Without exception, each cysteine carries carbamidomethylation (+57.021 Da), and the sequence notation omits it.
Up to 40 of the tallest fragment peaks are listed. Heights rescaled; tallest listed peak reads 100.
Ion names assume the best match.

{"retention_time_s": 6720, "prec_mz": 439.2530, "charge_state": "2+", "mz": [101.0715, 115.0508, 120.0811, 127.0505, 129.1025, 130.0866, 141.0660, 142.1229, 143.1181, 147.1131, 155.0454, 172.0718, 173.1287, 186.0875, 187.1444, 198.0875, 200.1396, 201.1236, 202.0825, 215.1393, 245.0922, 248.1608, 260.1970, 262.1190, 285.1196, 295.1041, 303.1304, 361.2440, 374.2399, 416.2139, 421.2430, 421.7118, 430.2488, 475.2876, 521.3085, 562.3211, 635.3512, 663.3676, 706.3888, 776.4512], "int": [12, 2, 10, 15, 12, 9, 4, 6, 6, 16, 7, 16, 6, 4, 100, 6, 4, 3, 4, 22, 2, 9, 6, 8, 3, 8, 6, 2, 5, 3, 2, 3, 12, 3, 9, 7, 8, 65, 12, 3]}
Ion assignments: 147.1131 -> y1, 248.1608 -> y2, 361.2440 -> y3, 475.2876 -> y4, 562.3211 -> y5, 663.3676 -> y6, 776.4512 -> y7, 215.1393 -> b2, 129.1025 -> y1-H2O, 130.0866 -> y1-NH3, 187.1444 -> a2, 430.2488 -> precursor-H2O^2, 202.0825 -> internal-SN, 285.1196 -> internal-TSN-H2O, 303.1304 -> internal-TSN, 416.2139 -> internal-LTSN
Assignment: TLTSNLTK - almost certain, 99%
PTMs: none; Calculated monoisotopic mass: 876.4916 Da; Error: -0.2 ppm; Intensity explained: 62%; Backbone bonds with an ion: 7 of 7; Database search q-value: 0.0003; From protein: Bm2195, isoform a (Bm2196, A0A1P6BTH6); Residues: 133-140; Species: Brugia malayi; Neutral mass: 876.491 Da; Order taken from the database: none

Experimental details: This sample is of Brugia malayi origin. Recorded for this sample: material: whole worms; time: adult male; treatment: PNGase F deglycosylation in 18O water; extract: total tryptic peptides (no enrichment). enzyme=trypsin. MS instrument: Q Exactive.